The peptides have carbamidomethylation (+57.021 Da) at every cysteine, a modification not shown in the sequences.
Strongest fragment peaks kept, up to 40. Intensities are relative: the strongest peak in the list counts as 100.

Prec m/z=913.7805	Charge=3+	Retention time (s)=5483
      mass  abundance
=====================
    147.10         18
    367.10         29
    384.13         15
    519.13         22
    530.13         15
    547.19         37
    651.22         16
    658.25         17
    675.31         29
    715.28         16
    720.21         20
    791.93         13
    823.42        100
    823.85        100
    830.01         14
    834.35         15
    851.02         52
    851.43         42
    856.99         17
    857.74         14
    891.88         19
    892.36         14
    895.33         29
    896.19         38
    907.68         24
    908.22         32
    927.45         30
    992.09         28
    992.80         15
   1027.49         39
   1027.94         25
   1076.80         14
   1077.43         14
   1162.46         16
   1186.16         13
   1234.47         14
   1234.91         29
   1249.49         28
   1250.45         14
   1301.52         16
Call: IGTPAM[Oxidation]VAEASLPVHSGAAENPGTSGSSK
Match probability: 90%
Modified residues: oxidation on M6
Precursor error: +0.6 ppm
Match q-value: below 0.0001
Protein's organism: Mus musculus
Order taken from the database: I1-T3, A5-M6, S11-L12, P13-H15, G17-E20, P22-S28
Assigned peaks:
147.10,y1
658.25,a7
720.21,y8
791.93,y17^2
823.42,y26^3
834.35,y9
891.88,y19^2
907.68,prec-18^3
927.45,y20^2
992.09,y21^2
1027.49,y22^2
1076.80,y23^2
1162.46,y13
1186.16,y25^2
1234.91,y26^2
1249.49,y14
1250.45,y14 iso1

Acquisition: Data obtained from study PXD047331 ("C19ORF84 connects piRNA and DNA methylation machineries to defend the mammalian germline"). Organism of origin: Mus musculus. Cleavage enzyme: trypsin. MS/MS on Orbitrap Fusion Lumos, fragmentation by HCD. Expect fragment mass errors of up to 0.5 m/z.